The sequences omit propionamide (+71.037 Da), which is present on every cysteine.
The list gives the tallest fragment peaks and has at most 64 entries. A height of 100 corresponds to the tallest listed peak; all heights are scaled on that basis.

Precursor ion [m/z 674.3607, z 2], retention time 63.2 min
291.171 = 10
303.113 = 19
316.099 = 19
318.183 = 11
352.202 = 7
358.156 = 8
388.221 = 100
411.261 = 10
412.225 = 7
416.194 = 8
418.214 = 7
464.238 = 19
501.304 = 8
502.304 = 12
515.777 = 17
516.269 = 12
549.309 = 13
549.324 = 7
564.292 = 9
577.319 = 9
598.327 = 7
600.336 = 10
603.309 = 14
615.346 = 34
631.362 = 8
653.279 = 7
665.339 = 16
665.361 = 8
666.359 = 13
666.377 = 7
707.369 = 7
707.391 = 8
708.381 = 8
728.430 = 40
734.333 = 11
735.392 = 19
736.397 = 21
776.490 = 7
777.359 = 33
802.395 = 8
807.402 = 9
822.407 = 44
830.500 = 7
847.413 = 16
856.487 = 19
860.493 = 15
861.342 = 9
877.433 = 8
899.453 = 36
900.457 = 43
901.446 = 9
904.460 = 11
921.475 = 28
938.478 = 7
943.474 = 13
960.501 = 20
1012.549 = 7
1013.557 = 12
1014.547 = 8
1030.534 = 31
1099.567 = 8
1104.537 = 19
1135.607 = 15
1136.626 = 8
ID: LGFCQLNLPSGK, high
Modified residues: only the fixed ones | Formula: C60H98N16O17S | Share of listed intensity explained: 34% | Protein: Sodium/potassium-transporting ATPase subunit alpha-2 (ATP1A2, P50993) | Protein's organism: Homo sapiens | Neutral mass: 1346.707 Da | Cleavage: one end was not made by the enzyme | Stretches of unproven order: L1-F3, S10-K12
Fragment matches:
m/z 291.171: y3
m/z 388.221: y4
m/z 501.304: y5
m/z 615.346: y6
m/z 728.430: y7
m/z 856.487: y8
m/z 1030.534: y9
m/z 515.777: y9++
m/z 318.183: b3
m/z 847.413: b7
m/z 960.501: b8
m/z 598.327: y6-NH3
m/z 943.474: b8-NH3
m/z 665.361: precursor-H2O++
m/z 416.194: int CQL

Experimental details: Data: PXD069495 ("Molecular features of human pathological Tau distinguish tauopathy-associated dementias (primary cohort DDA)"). Sample source (organism): Homo sapiens. Sample details: material: cerebral cortex; clinical group: Alzheimer disease; extract: sarkosyl-insoluble fraction. The protease used was trypsin. Acquisition instrument: timsTOF Pro.